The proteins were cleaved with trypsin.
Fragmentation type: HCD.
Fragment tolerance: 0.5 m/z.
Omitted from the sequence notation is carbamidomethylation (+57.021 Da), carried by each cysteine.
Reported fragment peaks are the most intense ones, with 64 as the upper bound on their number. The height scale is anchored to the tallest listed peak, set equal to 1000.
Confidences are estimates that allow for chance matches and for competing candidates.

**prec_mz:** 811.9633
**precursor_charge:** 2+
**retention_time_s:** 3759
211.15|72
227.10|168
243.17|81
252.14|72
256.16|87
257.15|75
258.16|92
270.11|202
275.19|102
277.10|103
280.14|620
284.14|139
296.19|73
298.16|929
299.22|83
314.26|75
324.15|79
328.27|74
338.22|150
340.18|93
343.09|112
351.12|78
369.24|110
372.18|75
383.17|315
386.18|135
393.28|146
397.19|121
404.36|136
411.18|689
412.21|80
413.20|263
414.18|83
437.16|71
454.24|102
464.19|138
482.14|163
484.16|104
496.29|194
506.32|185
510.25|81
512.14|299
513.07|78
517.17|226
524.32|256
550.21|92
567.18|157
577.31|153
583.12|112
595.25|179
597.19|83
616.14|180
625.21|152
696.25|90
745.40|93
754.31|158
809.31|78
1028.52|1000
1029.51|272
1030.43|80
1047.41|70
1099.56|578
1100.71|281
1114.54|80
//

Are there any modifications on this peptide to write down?
None.

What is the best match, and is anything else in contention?
1. PSILLAPWEVIEQK | near certain

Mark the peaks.
270.11 → a3
275.19 → y2
280.14 → b3-H2O
298.16 → b3
383.17 → a4
386.18 → y3-H2O
393.28 → b4-H2O
411.18 → b4
412.21 → b4 isotope
496.29 → a5
506.32 → b5-H2O
517.17 → y4
524.32 → b5
550.21 → y9++
577.31 → b6-H2O
595.25 → b6
745.40 → y6
1028.52 → y8
1029.51 → y8 isotope
1099.56 → y9
1100.71 → y9 isotope

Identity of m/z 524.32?
m/z 524.32 is labelled b5, which refers to the first 5 residues (PSILL), charge 1+.

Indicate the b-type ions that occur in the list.
b3, b4, b5 and b6.